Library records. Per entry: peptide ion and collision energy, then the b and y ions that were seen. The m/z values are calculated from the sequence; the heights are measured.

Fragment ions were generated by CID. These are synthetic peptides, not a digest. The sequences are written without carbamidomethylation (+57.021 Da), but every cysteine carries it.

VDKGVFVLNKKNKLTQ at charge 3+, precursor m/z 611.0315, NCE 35
215.103   2 [b2]
245.155   1 [y4(2+)]
248.124   3 [y2]
302.177   1 [y5(2+)]
323.682   1 [b6(2+)]
343.198   2 [b3]
361.208   1 [y3]
366.224   3 [y6(2+)]
373.216   2 [b7(2+)]
400.219   3 [b4]
430.272   3 [y7(2+)]
486.779   1 [b9(2+)]
487.293   4 [y8(2+)]
489.303   1 [y4]
499.287   7 [b5]
543.835   3 [y9(2+)]
550.827   3 [b10(2+)]
593.369   15 [y10(2+)]
603.346   10 [y5]
614.874   1 [b11(2+)]
646.356   13 [b6]
666.904   28 [y11(2+)]
671.896   3 [b12(2+)]
716.438   12 [y12(2+)]
731.441   9 [y6]
735.943   26 [b13(2+)]
744.948   100 [y13(2+)]
745.424   100 [b7]
792.485   10 [b14(2+)]
808.996   33 [y14(2+)]
843.009   25 [b15(2+)]
858.508   5 [b8]
859.536   4 [y7]
866.509   19 [y15(2+)]
972.551   2 [b9]
973.579   3 [y8]
1086.663   1 [y9]
1100.646   1 [b10]
1185.731   1 [y10]
1228.741   1 [b11]
1332.800   1 [y11]

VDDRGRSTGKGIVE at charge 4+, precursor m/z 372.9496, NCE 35
148.060   10 [y1]
215.103   2 [b2]
243.619   1 [b4(2+)]
247.129   1 [y2]
262.800   1 [b7(3+)]
272.130   1 [b5(2+)]
273.168   1 [y5(2+)]
296.483   1 [b8(3+)]
315.490   1 [b9(3+)]
316.182   1 [y9(3+)]
335.189   1 [y10(3+)]
350.180   1 [b6(2+)]
352.203   1 [y7(2+)]
358.188   1 [b10(3+)]
360.213   1 [y3]
377.195   2 [b11(3+)]
387.223   4 [y11(3+)]
393.696   1 [b7(2+)]
395.719   1 [y8(2+)]
414.890   22 [b12(3+)]
417.234   1 [y4]
425.565   1 [y12(3+)]
444.220   1 [b8(2+)]
447.913   100 [b13(3+)]
463.908   92 [y13(3+)]
472.731   1 [b9(2+)]
473.769   1 [y9(2+)]
486.231   1 [b4]
502.280   1 [y10(2+)]
536.778   4 [b10(2+)]
545.329   1 [y5]
565.289   3 [b11(2+)]
580.331   1 [y11(2+)]
602.351   1 [y6]
621.831   3 [b12(2+)]
637.844   1 [y12(2+)]
703.398   1 [y7]
790.430   1 [y8]

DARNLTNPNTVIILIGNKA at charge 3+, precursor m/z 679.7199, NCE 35
195.111   1 [y4(2+)]
218.150   3 [y2]
229.111   5 [b4(2+)]
308.195   3 [y6(2+)]
332.193   6 [y3]
336.177   2 [b6(2+)]
343.172   2 [b3]
389.214   35 [y4]
393.199   4 [b7(2+)]
421.279   5 [y8(2+)]
457.215   3 [b4]
470.813   7 [y9(2+)]
498.746   7 [b9(2+)]
502.298   30 [y5]
521.337   7 [y10(2+)]
549.270   29 [b10(2+)]
578.358   32 [y11(2+)]
598.805   47 [b11(2+)]
615.382   24 [y6]
626.885   100 [y12(2+)]
655.347   54 [b12(2+)]
671.347   40 [b6]
683.906   5 [y13(2+)]
711.889   27 [b13(2+)]
728.466   27 [y7]
734.430   9 [y14(2+)]
768.431   96 [b14(2+)]
785.390   29 [b7]
824.973   54 [b15(2+)]
841.551   34 [y8]
847.994   10 [y16(2+)]
853.483   44 [b16(2+)]
882.443   7 [b8]
910.505   39 [b17(2+)]
926.044   12 [y17(2+)]
940.619   23 [y9]
961.563   2 [y18(2+)]
996.486   4 [b9]
1041.667   14 [y10]
1097.533   10 [b10]
1155.710   20 [y11]
1196.602   8 [b11]
1252.762   2 [y12]
1309.686   3 [b12]
1535.854   1 [b14]
1648.938   1 [b15]

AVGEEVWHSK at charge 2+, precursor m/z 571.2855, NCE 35
171.113   3 [b2]
228.134   2 [b3]
234.145   7 [y2]
328.679   1 [y5(2+)]
357.177   4 [b4]
371.204   11 [y3]
393.201   3 [y6(2+)]
486.219   100 [b5]
486.233   100 [y8(2+)]
498.233   1 [b9(2+)]
535.767   17 [y9(2+)]
557.283   33 [y4]
585.288   5 [b6]
656.352   18 [y5]
771.367   6 [b7]
785.394   28 [y6]
908.426   17 [b8]
914.437   5 [y7]
971.458   71 [y8]
995.458   4 [b9]
1070.526   1 [y9]

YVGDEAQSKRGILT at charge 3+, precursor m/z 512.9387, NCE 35
233.150   1 [y2]
263.139   5 [b2]
320.160   1 [b3]
344.229   1 [y6(2+)]
387.745   1 [y7(2+)]
403.255   1 [y4]
435.187   1 [b4]
451.775   1 [y8(2+)]
487.293   1 [y9(2+)]
489.730   1 [b9(2+)]
551.814   1 [y10(2+)]
559.356   1 [y5]
564.230   1 [b5]
567.781   1 [b10(2+)]
609.328   1 [y11(2+)]
635.267   1 [b6]
637.839   100 [y12(2+)]
652.833   1 [b12(2+)]
687.373   5 [y13(2+)]
687.451   5 [y6]
709.375   1 [b13(2+)]
774.483   1 [y7]
850.358   1 [b8]
902.542   1 [y8]
978.453   1 [b9]